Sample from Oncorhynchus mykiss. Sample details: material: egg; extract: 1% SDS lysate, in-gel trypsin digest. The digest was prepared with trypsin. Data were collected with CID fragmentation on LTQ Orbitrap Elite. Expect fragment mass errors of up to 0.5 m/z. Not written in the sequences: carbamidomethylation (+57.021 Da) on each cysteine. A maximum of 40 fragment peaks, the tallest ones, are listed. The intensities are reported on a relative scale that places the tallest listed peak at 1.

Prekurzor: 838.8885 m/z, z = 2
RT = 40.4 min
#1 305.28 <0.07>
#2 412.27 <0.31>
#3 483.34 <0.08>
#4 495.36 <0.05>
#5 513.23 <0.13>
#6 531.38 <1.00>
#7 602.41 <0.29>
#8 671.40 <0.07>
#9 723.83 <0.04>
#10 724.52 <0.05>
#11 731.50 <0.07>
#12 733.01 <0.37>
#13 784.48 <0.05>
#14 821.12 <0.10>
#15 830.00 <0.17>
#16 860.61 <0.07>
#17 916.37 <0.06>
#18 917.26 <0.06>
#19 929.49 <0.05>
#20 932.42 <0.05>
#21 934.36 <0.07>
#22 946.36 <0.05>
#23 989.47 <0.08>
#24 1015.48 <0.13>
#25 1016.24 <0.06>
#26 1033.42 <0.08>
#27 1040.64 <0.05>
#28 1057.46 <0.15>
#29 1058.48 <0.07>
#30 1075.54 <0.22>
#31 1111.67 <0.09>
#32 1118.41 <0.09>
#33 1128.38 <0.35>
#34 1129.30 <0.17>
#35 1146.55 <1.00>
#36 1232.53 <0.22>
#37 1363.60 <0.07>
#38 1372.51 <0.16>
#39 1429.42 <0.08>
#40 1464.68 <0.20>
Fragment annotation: 305.28 y3, 531.38 y5, 602.41 y6, 731.50 y7, 860.61 y8, 989.47 y9, 495.36 y9++, 1118.41 y10, 1232.53 y11, 1363.60 y12, 1464.68 y13, 733.01 y13++, 946.36 b8, 1075.54 b9, 1146.55 b10, 1372.51 b12, 1429.42 b13, 513.23 y5-H2O, 723.83 y13-H2O++, 671.40 b6-NH3, 929.49 b8-NH3, 1057.46 b9-H2O, 1128.38 b10-H2O, 830.00 prec-H2O++, 1129.30 b10-H2O iso1
Possible peptides: {"VITMNEEEEAPEGKT": "firm, 99%"}
Modified residues: none
Calculated mass: 1675.7611 Da
Explained intensity: 80%
Bonds covered: 11 of 14
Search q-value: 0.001
Peptide ends: one end was not made by the enzyme